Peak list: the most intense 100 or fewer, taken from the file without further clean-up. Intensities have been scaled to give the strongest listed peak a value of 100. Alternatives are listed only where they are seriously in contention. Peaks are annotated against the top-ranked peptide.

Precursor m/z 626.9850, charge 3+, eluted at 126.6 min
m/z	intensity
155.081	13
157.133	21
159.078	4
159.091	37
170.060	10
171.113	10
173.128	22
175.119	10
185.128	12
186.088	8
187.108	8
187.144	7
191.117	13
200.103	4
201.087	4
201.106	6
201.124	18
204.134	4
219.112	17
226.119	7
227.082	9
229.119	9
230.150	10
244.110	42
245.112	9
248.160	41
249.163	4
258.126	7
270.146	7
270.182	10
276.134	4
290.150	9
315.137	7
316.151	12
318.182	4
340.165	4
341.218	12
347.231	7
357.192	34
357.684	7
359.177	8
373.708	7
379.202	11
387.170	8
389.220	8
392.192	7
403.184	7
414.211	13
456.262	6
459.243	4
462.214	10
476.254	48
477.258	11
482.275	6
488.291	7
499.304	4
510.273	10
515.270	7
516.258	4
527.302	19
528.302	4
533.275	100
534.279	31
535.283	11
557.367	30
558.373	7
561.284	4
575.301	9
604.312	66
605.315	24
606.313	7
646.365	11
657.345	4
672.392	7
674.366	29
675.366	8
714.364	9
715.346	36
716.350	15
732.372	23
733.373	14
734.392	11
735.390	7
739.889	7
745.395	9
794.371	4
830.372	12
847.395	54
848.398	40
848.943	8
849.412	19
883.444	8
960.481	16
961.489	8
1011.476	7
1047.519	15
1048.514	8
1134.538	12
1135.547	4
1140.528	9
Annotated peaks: 248.160 [y2 +TK]; 379.202 [y3 +M]; 476.254 [y4 +P]; 533.275 [y5 +G]; 604.312 [y6 +A]; 732.372 [y7 +Q]; 847.395 [y8 +D]; 960.481 [y9 +L]; 1047.519 [y10 +S]; 1134.538 [y11 +S]; 244.110 [b2 +WG]; 357.192 [b3 +I]; 456.262 [b4 +V]; 527.302 [b5 +A]; 674.366 [b6 +F]; 745.395 [b7 +A]; 230.150 [y2-H2O]; 515.270 [y5-H2O]; 714.364 [y7-H2O]; 715.346 [y7-NH3]; 357.684 [y7-H2O²⁺]; 830.372 [y8-NH3]; 499.304 [a5]; 155.081 [GP internal]; 159.078 [AS internal]; 171.113 [GI internal]; 173.128 [SL-CO internal]; 191.117 [AF-CO internal]; 200.103 [QA internal]; 201.124 [SL internal]; 219.112 [AF internal]; 226.119 [AGP internal]; 229.119 [LD internal]; 270.182 [GIV internal]; 290.150 [AFA internal]; 316.151 [SLD internal]; 318.182 [VAF internal]; 341.218 [GIVA internal]; 387.170 [GPMT internal]; 389.220 [VAFA internal]; 403.184 [SSLD internal]; 159.091 [W immonium]; 245.112 [b2 iso1]; 249.163 [y2 iso1]; 477.258 [y4 iso1]; 528.302 [b5 iso1]; 534.279 [y5 iso1]; 535.283 [y5 iso2]; 605.315 [y6 iso1]; 606.313 [y6 iso2]; 675.366 [b6 iso1]; 716.350 [y7-NH3 iso1]; 733.373 [y7 iso1]; 848.398 [y8 iso1]; 961.489 [y9 iso1]; 1048.514 [y10 iso1]; 1135.547 [y11 iso1]
Top hit: WGIVAFASSLDQAGPMTK (prob. 0.99)
Formula: C85H131N21O25S
Error: -0.7 ppm
Explained intensity: 74%
Bond coverage: 15 of 17
Protein's organism: Ruegeria pomeroyi
Measured neutral mass: 1877.933 Da
Residues whose order the peaks leave open: W1-G2, T17-K18

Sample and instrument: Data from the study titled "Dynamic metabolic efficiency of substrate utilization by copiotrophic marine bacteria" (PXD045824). The study covers Alteromonas macleodii and Ruegeria pomeroyi DSS-3. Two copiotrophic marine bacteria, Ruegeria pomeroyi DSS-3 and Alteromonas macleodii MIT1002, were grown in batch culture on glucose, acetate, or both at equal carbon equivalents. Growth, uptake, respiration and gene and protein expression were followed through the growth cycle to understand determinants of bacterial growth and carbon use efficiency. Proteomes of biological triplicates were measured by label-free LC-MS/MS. Experimental condition: strain: DSS-3; material: cells; medium: acetate. Cleaved with trypsin. Spectrometer: Orbitrap Fusion.